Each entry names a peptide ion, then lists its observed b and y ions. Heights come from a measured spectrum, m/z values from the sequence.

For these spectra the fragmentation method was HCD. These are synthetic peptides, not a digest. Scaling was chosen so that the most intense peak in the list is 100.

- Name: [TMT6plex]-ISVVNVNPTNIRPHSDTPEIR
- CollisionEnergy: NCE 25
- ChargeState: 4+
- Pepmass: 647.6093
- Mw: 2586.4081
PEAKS
m=288.20 i=6 "y2"
m=529.35 i=23 "b3"
m=544.95 i=25 "y14+++"
m=582.97 i=9 "y15+++"
m=604.31 i=2 "y10++"
m=615.35 i=8 "y5"
m=615.99 i=4 "y16+++"
m=628.42 i=21 "b4"
m=717.88 i=8 "y12++"
m=742.47 i=53 "b5"
m=768.40 i=9 "y13++"
m=816.93 i=100 "y14++"
m=841.53 i=11 "b6"
m=873.95 i=40 "y15++"
m=923.48 i=6 "y16++"
m=955.58 i=9 "b7"
m=980.50 i=4 "y17++"

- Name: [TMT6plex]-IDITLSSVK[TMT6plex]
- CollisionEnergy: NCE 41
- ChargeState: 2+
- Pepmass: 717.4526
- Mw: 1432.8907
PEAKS
m=343.25 i=22 "b1"
m=376.28 i=42 "y1"
m=458.28 i=100 "b2"
m=475.34 i=13 "y2"
m=562.38 i=17 "y3"
m=571.37 i=22 "b3"
m=649.41 i=28 "y4"
m=672.41 i=29 "b4"
m=762.49 i=14 "y5"
m=785.50 i=14 "b5"
m=863.54 i=17 "y6"
m=872.53 i=12 "b6"
m=959.56 i=8 "b7"
m=976.62 i=10 "y7"
m=1058.63 i=2 "b8"
m=1091.65 i=11 "y8"

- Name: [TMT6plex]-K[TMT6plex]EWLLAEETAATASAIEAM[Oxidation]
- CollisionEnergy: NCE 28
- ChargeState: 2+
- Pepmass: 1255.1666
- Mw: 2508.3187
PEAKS
m=166.05 i=14 "y1"
m=237.09 i=21 "y2"
m=366.13 i=14 "y3"
m=479.22 i=22 "y4"
m=550.25 i=9 "y5"
m=587.43 i=7 "b1"
m=637.29 i=11 "y6"
m=708.32 i=7 "y7"
m=716.47 i=7 "b2"
m=779.95 i=16 "b9++"
m=809.37 i=9 "y8"
m=815.47 i=30 "b10++"
m=850.98 i=67 "b11++"
m=880.41 i=5 "y9"
m=901.51 i=53 "b12++"
m=902.55 i=10 "b3"
m=937.03 i=37 "b13++"
m=980.54 i=57 "b14++"
m=1015.63 i=10 "b4"
m=1016.06 i=56 "b15++"
m=1072.60 i=93 "b16++"
m=1128.72 i=17 "b5"
m=1137.13 i=100 "b17++"
m=1172.64 i=58 "b18++"
m=1199.76 i=11 "b6"
m=1328.80 i=9 "b7"
m=1457.84 i=10 "b8"
m=1558.89 i=5 "b9"
m=1629.93 i=7 "b10"
m=1700.96 i=5 "b11"

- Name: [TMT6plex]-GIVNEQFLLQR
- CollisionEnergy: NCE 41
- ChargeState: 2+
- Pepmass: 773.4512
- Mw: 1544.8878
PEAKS
m=175.12 i=90 "y1"
m=287.19 i=100 "b1"
m=303.18 i=18 "y2"
m=400.28 i=94 "b2"
m=416.26 i=15 "y3"
m=499.34 i=66 "b3"
m=529.35 i=12 "y4"
m=613.39 i=74 "b4"
m=676.41 i=12 "y5"
m=742.43 i=64 "b5"
m=804.47 i=24 "y6"
m=870.49 i=94 "b6"
m=933.52 i=9 "y7"
m=1017.56 i=36 "b7"
m=1047.56 i=16 "y8"
m=1130.64 i=10 "b8"
m=1146.63 i=16 "y9"
m=1243.72 i=2 "b9"
m=1259.71 i=5 "y10"

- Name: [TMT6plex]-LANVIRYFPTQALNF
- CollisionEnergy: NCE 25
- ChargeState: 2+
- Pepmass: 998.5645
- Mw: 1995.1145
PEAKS
m=166.09 i=1 "y1"
m=280.13 i=12 "y2"
m=343.25 i=14 "b1"
m=393.21 i=3 "y3"
m=414.29 i=9 "b2"
m=464.25 i=3 "y4"
m=528.33 i=4 "b3"
m=592.31 i=3 "y5"
m=603.86 i=3 "b8++"
m=627.40 i=7 "b4"
m=652.39 i=3 "b9++"
m=693.36 i=1 "y6"
m=702.91 i=3 "b10++"
m=740.49 i=5 "b5"
m=766.94 i=22 "b11++"
m=790.41 i=27 "y7"
m=802.46 i=50 "b12++"
m=859.00 i=100 "b13++"
m=896.59 i=4 "b6"
m=916.03 i=91 "b14++"
m=937.48 i=6 "y8"
m=1059.65 i=5 "b7"
m=1206.72 i=28 "b8"
m=1256.64 i=5 "y10"
m=1369.73 i=5 "y11"
m=1404.82 i=3 "b10"
m=1532.88 i=4 "b11"
m=1582.84 i=3 "y13"
m=1603.92 i=4 "b12"
m=1653.87 i=5 "y14"
m=1717.00 i=3 "b13"

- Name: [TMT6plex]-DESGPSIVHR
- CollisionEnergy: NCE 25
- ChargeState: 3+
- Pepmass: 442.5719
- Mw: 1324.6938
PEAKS
m=156.59 i=3 "y2++"
m=175.12 i=28 "y1"
m=206.13 i=13 "y3++"
m=262.67 i=11 "y4++"
m=312.18 i=35 "y2"
m=345.20 i=4 "b1"
m=354.71 i=55 "y6++"
m=383.22 i=13 "y7++"
m=411.25 i=80 "y3"
m=426.74 i=6 "y8++"
m=474.24 i=12 "b2"
m=524.33 i=32 "y4"
m=561.27 i=17 "b3"
m=611.36 i=50 "y5"
m=618.29 i=100 "b4"
m=708.42 i=13 "y6"
m=802.38 i=25 "b6"
m=915.46 i=7 "b7"

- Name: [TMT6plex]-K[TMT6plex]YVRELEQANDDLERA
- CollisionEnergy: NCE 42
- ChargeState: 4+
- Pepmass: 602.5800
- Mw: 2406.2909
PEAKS
m=246.16 i=44 "y2"
m=294.22 i=12 "b1++"
m=335.89 i=13 "b4+++"
m=375.20 i=24 "y3"
m=375.75 i=20 "b2++"
m=378.91 i=16 "b5+++"
m=416.60 i=8 "b6+++"
m=425.28 i=21 "b3++"
m=459.61 i=48 "b7+++"
m=488.28 i=100 "y4"
m=502.30 i=48 "b8+++"
m=525.98 i=15 "b9+++"
m=563.99 i=17 "b10+++"
m=567.86 i=10 "b5++"
m=587.43 i=6 "b1"
m=602.34 i=26 "b11+++"
m=603.31 i=65 "y5"
m=624.40 i=11 "b6++"
m=640.68 i=25 "b12+++"
m=688.92 i=48 "b7++"
m=718.34 i=25 "y6"
m=721.39 i=7 "b14+++"
m=752.95 i=32 "b8++"
m=788.47 i=10 "b9++"
m=832.38 i=31 "y7"
m=845.49 i=4 "b10++"
m=903.00 i=4 "b11++"
m=903.42 i=17 "y8"
m=960.52 i=12 "b12++"

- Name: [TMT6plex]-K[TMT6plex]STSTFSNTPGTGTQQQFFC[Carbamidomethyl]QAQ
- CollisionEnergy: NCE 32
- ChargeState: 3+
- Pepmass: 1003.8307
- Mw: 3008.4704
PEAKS
m=147.08 i=44 "y1"
m=218.11 i=11 "y2"
m=346.17 i=7 "y3"
m=482.30 i=11 "b5++"
m=506.20 i=15 "y4"
m=555.83 i=7 "b6++"
m=587.43 i=15 "b1"
m=599.35 i=15 "b7++"
m=653.27 i=4 "y5"
m=656.37 i=52 "b8++"
m=706.89 i=100 "b9++"
m=783.93 i=11 "b11++"
m=834.45 i=19 "b12++"
m=862.54 i=7 "b4"
m=862.96 i=7 "b13++"
m=913.49 i=7 "b14++"
m=977.52 i=22 "b15++"
m=1041.55 i=15 "b16++"
m=1105.58 i=26 "b17++"
m=1110.66 i=7 "b6"
m=1179.11 i=15 "b18++"
m=1252.64 i=7 "b19++"
m=1311.73 i=15 "b8"
m=1412.78 i=19 "b9"

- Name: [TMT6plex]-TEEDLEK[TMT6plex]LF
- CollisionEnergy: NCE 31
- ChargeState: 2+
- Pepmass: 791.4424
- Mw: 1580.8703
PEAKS
m=331.22 i=22 "b1"
m=460.26 i=22 "b2"
m=589.30 i=17 "b3"
m=636.43 i=28 "y3"
m=652.36 i=100 "b7++"
m=704.33 i=72 "b4"
m=708.90 i=97 "b8++"
m=765.47 i=20 "y4"
m=817.41 i=20 "b5"
m=878.55 i=69 "y5"
m=946.46 i=34 "b6"
m=993.58 i=31 "y6"
m=1122.62 i=24 "y7"
m=1251.67 i=31 "y8"

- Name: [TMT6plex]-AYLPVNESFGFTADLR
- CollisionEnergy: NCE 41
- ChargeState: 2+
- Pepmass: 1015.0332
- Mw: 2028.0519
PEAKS
m=175.12 i=24 "y1"
m=288.20 i=100 "y2"
m=301.21 i=71 "b1"
m=403.23 i=2 "y3"
m=464.27 i=66 "b2"
m=474.27 i=1 "y4"
m=575.31 i=1 "y5"
m=577.35 i=23 "b3"
m=674.41 i=1 "b4"
m=773.48 i=3 "b5"
m=779.40 i=2 "y7"
m=887.52 i=1 "b6"
m=926.47 i=1 "y8"
m=1013.51 i=2 "y9"
m=1452.71 i=1 "y13"

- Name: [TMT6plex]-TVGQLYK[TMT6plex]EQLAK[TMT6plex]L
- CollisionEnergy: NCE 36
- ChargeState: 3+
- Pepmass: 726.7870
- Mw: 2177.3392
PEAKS
m=331.22 i=60 "b1"
m=430.29 i=34 "b2"
m=487.31 i=18 "b3"
m=489.36 i=35 "y2"
m=560.40 i=49 "y3"
m=615.37 i=36 "b4"
m=624.89 i=37 "b7++"
m=644.42 i=24 "y7++"
m=673.48 i=29 "y4"
m=689.41 i=100 "b8++"
m=725.96 i=28 "y8++"
m=728.45 i=33 "b5"
m=753.44 i=47 "b9++"
m=782.50 i=15 "y9++"
m=801.54 i=28 "y5"
m=809.98 i=28 "b10++"
m=845.50 i=22 "b11++"
m=846.53 i=10 "y10++"
m=875.04 i=35 "y11++"
m=891.51 i=15 "b6"
m=924.57 i=33 "y12++"
m=930.58 i=21 "y6"
m=1287.84 i=4 "y7"
m=1450.90 i=4 "y8"